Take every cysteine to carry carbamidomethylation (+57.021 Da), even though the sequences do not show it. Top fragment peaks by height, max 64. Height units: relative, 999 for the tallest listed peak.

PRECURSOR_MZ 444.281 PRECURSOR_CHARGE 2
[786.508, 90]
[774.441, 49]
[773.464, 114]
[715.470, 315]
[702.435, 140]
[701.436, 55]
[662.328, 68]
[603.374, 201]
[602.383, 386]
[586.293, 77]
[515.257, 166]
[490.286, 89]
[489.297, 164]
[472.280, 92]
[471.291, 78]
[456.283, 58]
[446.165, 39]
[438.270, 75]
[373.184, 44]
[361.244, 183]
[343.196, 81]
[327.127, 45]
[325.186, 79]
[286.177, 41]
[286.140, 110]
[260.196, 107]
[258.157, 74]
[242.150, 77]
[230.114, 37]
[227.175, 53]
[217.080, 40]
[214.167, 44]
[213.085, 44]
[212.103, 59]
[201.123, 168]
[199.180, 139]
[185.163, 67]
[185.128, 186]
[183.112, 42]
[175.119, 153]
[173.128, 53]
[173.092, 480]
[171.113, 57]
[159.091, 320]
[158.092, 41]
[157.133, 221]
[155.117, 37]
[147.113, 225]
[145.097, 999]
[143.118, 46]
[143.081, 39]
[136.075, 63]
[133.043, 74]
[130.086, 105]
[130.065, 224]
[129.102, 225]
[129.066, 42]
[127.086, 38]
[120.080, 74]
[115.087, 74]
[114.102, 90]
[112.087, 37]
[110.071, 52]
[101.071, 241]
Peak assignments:
a2	145.097
b2	173.092
y5	602.383
y6	715.470
immonium Q	101.071
y1-H2O	129.102
y1	147.113
AL-CO internal	157.133
AL internal	185.128
y3	361.244
LL-CO internal	199.180
y2	260.196
y1-NH3	130.086
y4-NH3	472.280
y7	786.508
LQT internal	343.196
LQT-H2O internal	325.186
y4-H2O	471.291
LQ internal	242.150
QT-H2O internal	212.103
LLQT internal	456.283
LL internal	227.175
b3	286.177
QT internal	230.114
Sequence: TALLQTLK, probability 99%
Modified residues: none
Chemical formula: C40H74N10O12
Calculated monoisotopic mass: 886.5488 Da
From protein: PhoH family protein (Rmet_1970, Q1LLX7)
Location: 332-339
Protein's organism: Cupriavidus metallidurans

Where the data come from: The biological source of the sample is Cupriavidus metallidurans CH34. Recorded for this sample: medium: Tris-buffered mineral salt medium with sodium gluconate. Enzyme: trypsin. Instrument and fragmentation method: Orbitrap Exploris 480, HCD.